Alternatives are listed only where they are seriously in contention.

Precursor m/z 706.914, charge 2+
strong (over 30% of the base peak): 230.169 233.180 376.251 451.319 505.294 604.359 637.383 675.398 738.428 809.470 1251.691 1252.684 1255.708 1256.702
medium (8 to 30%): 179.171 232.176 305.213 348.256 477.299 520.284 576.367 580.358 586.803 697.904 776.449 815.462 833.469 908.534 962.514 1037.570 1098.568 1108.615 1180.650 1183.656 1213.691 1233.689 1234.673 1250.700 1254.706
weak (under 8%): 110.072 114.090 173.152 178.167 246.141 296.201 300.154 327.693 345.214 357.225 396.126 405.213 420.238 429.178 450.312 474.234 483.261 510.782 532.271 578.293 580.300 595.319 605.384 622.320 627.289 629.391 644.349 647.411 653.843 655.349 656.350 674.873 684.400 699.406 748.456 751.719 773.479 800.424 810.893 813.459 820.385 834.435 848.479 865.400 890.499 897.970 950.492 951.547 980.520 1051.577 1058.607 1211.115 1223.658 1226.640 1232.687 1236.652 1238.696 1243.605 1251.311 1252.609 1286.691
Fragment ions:
| m/z | ion |
|---|---|
| 300.154 | int EVA |
| 305.213 | tag ion |
| 348.256 | a1 |
| 376.251 | b1 |
| 451.319 | y1 |
| 477.299 | a2 |
| 505.294 | b2 |
| 510.782 | y7-NH3(2+) |
| 576.367 | a3 |
| 580.358 | y2 |
| 604.359 | b3 |
| 637.383 | y3 |
| 675.398 | b4 |
| 697.904 | precursor-H2O(2+) |
| 738.428 | y4 |
| 748.456 | a5 |
| 776.449 | b5 |
| 809.470 | y5 |
| 815.462 | b6-H2O |
| 833.469 | b6 |
| 908.534 | y6 |
| 962.514 | b7 |
| 1037.570 | y7 |
Peptide: (+304.21)-AEVATGEK(+304.21) [about even, 45%] / (+304.21)-AVEATGEK(+304.21) [less likely, 30%] / something else [less likely, 25%]
Neutral mass: 1411.813 Da

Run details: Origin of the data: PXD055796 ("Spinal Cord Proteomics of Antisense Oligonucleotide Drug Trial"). The sample analysed here came from Homo sapiens. Sample conditions: run type: fraction series; material: spinal cord tissue; extract: high-pH reversed-phase peptide fraction; fraction: 62. Peptides were generated by digestion with trypsin. Fragment spectra were generated by HCD and measured on Orbitrap Astral.